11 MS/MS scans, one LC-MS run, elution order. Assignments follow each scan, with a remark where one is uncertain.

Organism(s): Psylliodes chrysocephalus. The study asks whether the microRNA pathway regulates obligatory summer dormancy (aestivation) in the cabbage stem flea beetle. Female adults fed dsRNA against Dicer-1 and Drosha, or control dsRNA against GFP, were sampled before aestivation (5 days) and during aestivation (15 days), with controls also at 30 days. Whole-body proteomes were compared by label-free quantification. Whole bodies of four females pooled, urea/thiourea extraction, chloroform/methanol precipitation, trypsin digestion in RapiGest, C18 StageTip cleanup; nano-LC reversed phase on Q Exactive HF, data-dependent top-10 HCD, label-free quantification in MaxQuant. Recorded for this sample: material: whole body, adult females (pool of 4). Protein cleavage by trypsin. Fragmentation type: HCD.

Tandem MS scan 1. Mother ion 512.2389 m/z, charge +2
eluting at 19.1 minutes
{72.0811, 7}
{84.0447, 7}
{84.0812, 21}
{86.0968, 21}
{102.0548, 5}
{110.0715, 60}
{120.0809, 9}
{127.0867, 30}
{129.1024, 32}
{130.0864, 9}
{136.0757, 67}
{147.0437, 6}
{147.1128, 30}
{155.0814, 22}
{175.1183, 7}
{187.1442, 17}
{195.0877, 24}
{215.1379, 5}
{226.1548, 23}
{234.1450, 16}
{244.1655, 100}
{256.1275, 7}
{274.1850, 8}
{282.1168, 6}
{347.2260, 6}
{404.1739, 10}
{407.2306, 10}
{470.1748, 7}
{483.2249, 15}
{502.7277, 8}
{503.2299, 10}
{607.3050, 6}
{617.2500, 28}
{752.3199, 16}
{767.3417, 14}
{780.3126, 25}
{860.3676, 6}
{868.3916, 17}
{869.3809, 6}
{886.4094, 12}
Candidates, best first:
1. GPTC[+57.0215]EMLSK as its M+1 isotope (99%)
Interpreted peaks: immonium E-H2O (84.0447); immonium K-NH3 (84.0812); immonium L/I (86.0968); immonium E (102.0548); a2 (127.0867); y1-H2O (129.1024); y1-NH3 (130.0864); y1 (147.1128); b2 (155.0814); y2 (234.1450); b3 (256.1275); y3 (347.2260); y8++ (483.2249); prec-H2O++ (502.7277); prec-H2O++ M+1 (503.2299); y6 (767.3417); y7 (868.3916)

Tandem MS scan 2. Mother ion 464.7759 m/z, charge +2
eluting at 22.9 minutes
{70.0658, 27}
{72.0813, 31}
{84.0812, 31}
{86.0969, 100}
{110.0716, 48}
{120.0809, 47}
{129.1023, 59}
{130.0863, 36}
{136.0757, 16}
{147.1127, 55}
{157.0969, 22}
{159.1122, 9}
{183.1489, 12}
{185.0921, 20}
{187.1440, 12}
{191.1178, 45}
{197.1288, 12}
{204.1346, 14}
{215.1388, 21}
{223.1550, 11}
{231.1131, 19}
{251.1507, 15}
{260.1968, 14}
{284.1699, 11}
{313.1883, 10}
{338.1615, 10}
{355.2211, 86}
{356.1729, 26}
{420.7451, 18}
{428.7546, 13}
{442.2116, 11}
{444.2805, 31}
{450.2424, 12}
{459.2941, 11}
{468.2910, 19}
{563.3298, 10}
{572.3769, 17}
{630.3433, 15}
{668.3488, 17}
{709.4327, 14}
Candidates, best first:
1. AFHIQAIK as its M+1 isotope (99%)
Interpreted peaks: immonium K-NH3 (84.0812); immonium L/I (86.0969); immonium H (110.0716); immonium F (120.0809); y1-H2O (129.1023); y1-NH3 (130.0863); y1 (147.1127); a2 (191.1178); int(HI-CO) (223.1550); int(HI) (251.1507); y2 (260.1968); int(IQA) (313.1883); b3-H2O (338.1615); y6++ (355.2211); b3 (356.1729); y7++ (428.7546); int(HIQA) (450.2424); y4 (459.2941); y5 (572.3769); b6 (668.3488); y6 (709.4327)

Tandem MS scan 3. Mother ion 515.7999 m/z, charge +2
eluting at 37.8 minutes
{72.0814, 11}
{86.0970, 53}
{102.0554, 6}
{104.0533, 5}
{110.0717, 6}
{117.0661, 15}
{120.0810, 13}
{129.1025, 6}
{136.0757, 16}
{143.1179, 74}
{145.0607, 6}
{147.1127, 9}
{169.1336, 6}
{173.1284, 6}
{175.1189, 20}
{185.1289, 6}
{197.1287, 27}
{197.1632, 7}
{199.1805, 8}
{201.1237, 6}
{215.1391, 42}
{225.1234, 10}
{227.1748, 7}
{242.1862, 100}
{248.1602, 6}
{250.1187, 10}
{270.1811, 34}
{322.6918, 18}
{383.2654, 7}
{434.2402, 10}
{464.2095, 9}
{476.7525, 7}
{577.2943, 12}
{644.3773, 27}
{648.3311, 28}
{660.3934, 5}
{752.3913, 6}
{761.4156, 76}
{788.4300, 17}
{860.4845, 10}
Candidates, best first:
1. [+57.0215]-LVIAISSDR (85%)
Interpreted peaks: immonium V (72.0814); immonium L/I (86.0970); a1 (143.1179); int(IS-CO) (173.1284); y1 (175.1189); int(IA) (185.1289); int(IS) (201.1237); a2 (242.1862); b2 (270.1811); b3 (383.2654); y4 (464.2095); y5 (577.2943); y6 (648.3311); y7 (761.4156); y8 (860.4845)

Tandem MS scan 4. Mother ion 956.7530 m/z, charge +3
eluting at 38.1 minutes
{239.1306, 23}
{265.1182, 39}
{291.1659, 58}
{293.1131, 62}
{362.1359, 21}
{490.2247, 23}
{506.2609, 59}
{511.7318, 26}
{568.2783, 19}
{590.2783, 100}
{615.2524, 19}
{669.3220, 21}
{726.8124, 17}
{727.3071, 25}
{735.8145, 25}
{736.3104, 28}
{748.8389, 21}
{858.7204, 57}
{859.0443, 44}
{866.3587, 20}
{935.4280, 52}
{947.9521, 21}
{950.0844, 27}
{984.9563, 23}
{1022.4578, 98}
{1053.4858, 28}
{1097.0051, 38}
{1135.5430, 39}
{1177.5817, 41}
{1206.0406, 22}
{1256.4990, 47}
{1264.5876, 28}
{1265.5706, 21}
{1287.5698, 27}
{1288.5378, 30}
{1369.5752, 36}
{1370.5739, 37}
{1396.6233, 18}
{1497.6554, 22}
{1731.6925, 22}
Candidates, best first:
1. YEYSMSHSDGVITMEISGC[+57.0215]KPSDSGK as its M+3 isotope (90%)
Interpreted peaks: a2 (265.1182); y3 (291.1659); b2 (293.1131); int(TME) (362.1359); y10++ (511.7318); y11++ (568.2783); y6 (590.2783); b13-H2O++ (726.8124); b13++ (735.8145); b13++ M+1 (736.3104); y14++ (748.8389); y9 (935.4280); prec-NH3+++ (950.0844); y10 (1022.4578); y11 (1135.5430); b11 (1256.4990); y12 (1264.5876); b12 (1369.5752); b12 M+1 (1370.5739)

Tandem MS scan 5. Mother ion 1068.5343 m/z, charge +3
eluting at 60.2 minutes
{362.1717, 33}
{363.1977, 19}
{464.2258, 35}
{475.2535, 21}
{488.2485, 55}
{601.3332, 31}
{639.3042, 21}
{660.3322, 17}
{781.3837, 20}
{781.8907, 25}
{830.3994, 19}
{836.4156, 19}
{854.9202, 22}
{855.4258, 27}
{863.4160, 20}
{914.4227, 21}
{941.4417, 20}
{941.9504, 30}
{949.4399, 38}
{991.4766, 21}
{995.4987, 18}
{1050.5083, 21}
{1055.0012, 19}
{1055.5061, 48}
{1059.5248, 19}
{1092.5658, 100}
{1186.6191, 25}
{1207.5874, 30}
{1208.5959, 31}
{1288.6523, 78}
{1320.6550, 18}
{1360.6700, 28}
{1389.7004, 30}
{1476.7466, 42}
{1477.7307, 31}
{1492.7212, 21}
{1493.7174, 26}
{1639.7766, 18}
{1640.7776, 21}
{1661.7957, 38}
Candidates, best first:
1. TDKHPPKNWGDVSVFGDLDPTGEFVVSTR as its M+3 isotope (85%)
2. TDKHPPKN[+0.9840]WGDVSVFGDLDPTGEFVVSTR as its M+2 isotope (5%)
Interpreted peaks (best match): y3 (363.1977); b4-H2O (464.2258); int(EFVV) (475.2535); b14++ (781.3837); b14++ M+1 (781.8907); b15++ (854.9202); b15++ M+1 (855.4258); y9 (995.4987); b19++ (1055.0012); b19++ M+1 (1055.5061); y10 (1092.5658); y11 (1207.5874); y11 M+1 (1208.5959); y12 (1320.6550); y14 (1492.7212); y14 M+1 (1493.7174); y15 (1639.7766); y15 M+1 (1640.7776)

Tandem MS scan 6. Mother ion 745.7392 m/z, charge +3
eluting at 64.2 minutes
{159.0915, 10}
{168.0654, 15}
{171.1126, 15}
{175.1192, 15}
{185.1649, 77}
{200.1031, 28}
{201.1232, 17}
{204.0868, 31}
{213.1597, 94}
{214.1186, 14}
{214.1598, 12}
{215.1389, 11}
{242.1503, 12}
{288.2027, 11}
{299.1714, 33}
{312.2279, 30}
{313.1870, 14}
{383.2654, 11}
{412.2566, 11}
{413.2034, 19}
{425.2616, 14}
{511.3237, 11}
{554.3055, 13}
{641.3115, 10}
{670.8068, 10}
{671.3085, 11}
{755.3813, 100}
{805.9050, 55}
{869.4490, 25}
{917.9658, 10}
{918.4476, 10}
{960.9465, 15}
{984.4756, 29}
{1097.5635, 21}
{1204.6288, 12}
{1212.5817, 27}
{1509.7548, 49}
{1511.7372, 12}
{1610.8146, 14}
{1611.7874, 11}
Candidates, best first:
1. LVVAQITPSLDLDSEVEHIR as its M+1 isotope (99%)
Interpreted peaks: int(VA) (171.1126); y1 (175.1192); a2 (185.1649); int(AQ) (200.1031); int(SL) (201.1232); b2 (213.1597); int(IT) (215.1389); int(QI) (242.1503); y2 (288.2027); int(VAQ) (299.1714); b3 (312.2279); int(AQI) (313.1870); b4 (383.2654); int(VAQI) (412.2566); int(PSLD) (413.2034); y3 (425.2616); b5 (511.3237); y4 (554.3055); int(PSLDLD) (641.3115); y13++ (755.3813); y14++ (805.9050); y7 (869.4490); y16-NH3++ (917.9658); y8 (984.4756); y9 (1097.5635); y10 (1212.5817); y13 (1509.7548); y14 (1610.8146)

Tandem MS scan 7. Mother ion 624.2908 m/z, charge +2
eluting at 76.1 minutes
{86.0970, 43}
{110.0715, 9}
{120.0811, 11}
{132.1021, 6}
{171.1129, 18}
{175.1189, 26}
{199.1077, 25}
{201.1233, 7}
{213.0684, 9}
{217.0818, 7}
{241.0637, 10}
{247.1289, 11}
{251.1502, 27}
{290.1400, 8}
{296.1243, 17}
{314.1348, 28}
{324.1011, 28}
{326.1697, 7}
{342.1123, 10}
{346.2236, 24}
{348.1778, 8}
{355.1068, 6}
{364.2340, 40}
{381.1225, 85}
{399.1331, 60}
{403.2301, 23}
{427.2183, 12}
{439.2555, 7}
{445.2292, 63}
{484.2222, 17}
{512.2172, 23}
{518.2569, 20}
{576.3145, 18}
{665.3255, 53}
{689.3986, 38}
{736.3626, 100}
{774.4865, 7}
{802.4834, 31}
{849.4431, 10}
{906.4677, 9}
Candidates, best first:
1. C[+39.9949]PTGLAFDLDR (75%)
Interpreted peaks: immonium L/I (86.0970); immonium F (120.0811); int(GL) (171.1129); y1 (175.1189); int(PT) (199.1077); a2 (213.0684); b2 (241.0637); b3-H2O (324.1011); b3 (342.1123); b4-H2O (381.1225); b4 (399.1331); y3 (403.2301); y8-NH3++ (445.2292); a5 (484.2222); b5 (512.2172); y4 (518.2569); y5 (665.3255); y6 (736.3626); y7 (849.4431); y8 (906.4677)

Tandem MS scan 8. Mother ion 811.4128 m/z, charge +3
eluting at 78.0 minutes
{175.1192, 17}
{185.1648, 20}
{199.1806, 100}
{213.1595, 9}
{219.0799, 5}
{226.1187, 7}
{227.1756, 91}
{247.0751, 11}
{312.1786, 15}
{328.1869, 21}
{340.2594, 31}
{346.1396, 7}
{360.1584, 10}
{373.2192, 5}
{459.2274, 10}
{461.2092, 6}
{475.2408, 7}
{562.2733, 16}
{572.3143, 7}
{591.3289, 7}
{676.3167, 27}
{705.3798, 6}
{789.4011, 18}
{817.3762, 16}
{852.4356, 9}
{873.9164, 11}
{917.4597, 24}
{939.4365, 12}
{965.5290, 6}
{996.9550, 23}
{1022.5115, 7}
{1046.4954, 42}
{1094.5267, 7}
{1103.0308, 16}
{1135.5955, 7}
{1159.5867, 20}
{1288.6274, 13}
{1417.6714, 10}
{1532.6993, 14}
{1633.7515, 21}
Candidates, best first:
1. LILVDMLTDEELEQLNSYHR as its M+1 isotope (99%)
Interpreted peaks: y1 (175.1192); int(LV-CO) (185.1648); a2 (199.1806); int(LV) (213.1595); int(DM-CO) (219.0799); b2 (227.1756); int(DM) (247.0751); y2 (312.1786); int(LVD) (328.1869); b3 (340.2594); int(DML) (360.1584); int(LVDM) (459.2274); int(DMLT) (461.2092); y3 (475.2408); y4 (562.2733); y5 (676.3167); y6 (789.4011); y13++ (817.3762); y14++ (873.9164); y7 (917.4597); y15++ (939.4365); y16++ (996.9550); y8 (1046.4954); y18++ (1103.0308); y9 (1159.5867); y10 (1288.6274); y11 (1417.6714); y12 (1532.6993); y13 (1633.7515)

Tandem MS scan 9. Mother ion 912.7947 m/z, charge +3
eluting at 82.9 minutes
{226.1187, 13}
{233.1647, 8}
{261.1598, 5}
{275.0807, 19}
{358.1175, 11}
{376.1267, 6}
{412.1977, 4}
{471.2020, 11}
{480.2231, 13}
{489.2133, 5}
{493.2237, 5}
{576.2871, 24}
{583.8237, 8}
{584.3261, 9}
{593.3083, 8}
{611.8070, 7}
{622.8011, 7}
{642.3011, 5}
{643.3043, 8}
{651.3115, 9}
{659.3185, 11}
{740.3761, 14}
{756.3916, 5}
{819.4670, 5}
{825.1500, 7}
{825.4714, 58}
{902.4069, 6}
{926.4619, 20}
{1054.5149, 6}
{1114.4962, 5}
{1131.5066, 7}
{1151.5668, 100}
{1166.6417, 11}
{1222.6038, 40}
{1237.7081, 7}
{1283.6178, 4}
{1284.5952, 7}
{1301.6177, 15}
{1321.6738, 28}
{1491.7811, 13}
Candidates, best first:
1. NC[+57.0215]TIGLNETQLGIVAPQWFISSMR as its M+1 isotope (99%)
Interpreted peaks: int(PQ) (226.1187); int(FI-CO) (233.1647); int(FI) (261.1598); b2 (275.0807); b3-H2O (358.1175); b3 (376.1267); int(PQW) (412.1977); b4-H2O (471.2020); y4 (480.2231); b4 (489.2133); y9++ (576.2871); y5 (593.3083); y10++ (611.8070); b6 (659.3185); y6 (740.3761); b8 (902.4069); y7 (926.4619); y8 (1054.5149); b10 (1131.5066); y9 (1151.5668); y10 (1222.6038); b12-NH3 (1284.5952); b12 (1301.6177); y11 (1321.6738); y13 (1491.7811)

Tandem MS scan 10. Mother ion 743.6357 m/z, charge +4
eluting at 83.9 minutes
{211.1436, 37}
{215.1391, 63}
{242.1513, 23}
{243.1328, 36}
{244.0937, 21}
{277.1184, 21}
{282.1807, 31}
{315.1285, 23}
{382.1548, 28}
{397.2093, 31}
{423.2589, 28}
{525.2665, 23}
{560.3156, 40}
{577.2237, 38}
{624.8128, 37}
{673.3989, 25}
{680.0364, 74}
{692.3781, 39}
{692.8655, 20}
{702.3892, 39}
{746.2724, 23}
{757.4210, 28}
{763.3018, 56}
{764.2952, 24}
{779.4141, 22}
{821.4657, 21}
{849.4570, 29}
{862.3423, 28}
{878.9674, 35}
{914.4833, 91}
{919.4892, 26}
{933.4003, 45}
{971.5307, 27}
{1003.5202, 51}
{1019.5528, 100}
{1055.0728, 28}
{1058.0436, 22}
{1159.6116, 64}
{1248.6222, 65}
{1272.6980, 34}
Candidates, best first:
1. FEGNEWVAPIADQLQLGVSHLQDYLK as its M+1 isotope (90%)
Interpreted peaks: int(PI) (211.1436); int(QL) (242.1513); int(NE) (244.0937); b2 (277.1184); int(API) (282.1807); int(ADQ) (315.1285); int(PIAD) (397.2093); y3 (423.2589); int(PIADQ) (525.2665); b5 (577.2237); y18+++ (680.0364); y12-NH3++ (692.3781); b6-NH3 (746.2724); y13++ (757.4210); b6 (763.3018); y15++ (878.9674); y16++ (914.4833); b8 (933.4003); y8 (1003.5202); y18++ (1019.5528); y19++ (1055.0728); y10 (1159.6116); y11 (1272.6980)

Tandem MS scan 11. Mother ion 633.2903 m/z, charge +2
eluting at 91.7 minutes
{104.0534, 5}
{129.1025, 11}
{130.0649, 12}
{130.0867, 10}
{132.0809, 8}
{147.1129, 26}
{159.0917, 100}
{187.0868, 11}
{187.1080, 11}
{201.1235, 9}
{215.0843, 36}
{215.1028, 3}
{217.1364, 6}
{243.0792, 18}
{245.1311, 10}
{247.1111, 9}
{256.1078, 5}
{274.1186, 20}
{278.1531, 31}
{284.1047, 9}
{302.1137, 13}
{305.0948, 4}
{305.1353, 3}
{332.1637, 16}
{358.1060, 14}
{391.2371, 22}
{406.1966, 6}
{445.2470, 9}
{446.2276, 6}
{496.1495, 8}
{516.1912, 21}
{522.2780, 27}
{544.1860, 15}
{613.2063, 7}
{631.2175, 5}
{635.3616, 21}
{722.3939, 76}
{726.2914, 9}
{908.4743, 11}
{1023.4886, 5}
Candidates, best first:
1. C[+39.9949]VDWSIMLMK (75%)
Interpreted peaks: immonium M (104.0534); y1-H2O (129.1025); y1-NH3 (130.0867); y1 (147.1129); immonium W (159.0917); int(VD-CO) (187.1080); int(SI) (201.1235); a2 (215.0843); int(VD) (215.1028); int(IM-CO) (217.1364); b2 (243.0792); int(IM) (245.1311); int(WS-H2O) (256.1078); int(WS) (274.1186); y2 (278.1531); int(DW) (302.1137); int(SIM) (332.1637); b3 (358.1060); y3 (391.2371); int(SIML) (445.2470); y7-NH3++ (446.2276); a4 (516.1912); y4 (522.2780); b4 (544.1860); b5-H2O (613.2063); b5 (631.2175); y5 (635.3616); y6 (722.3939); b6-H2O (726.2914); y7 (908.4743)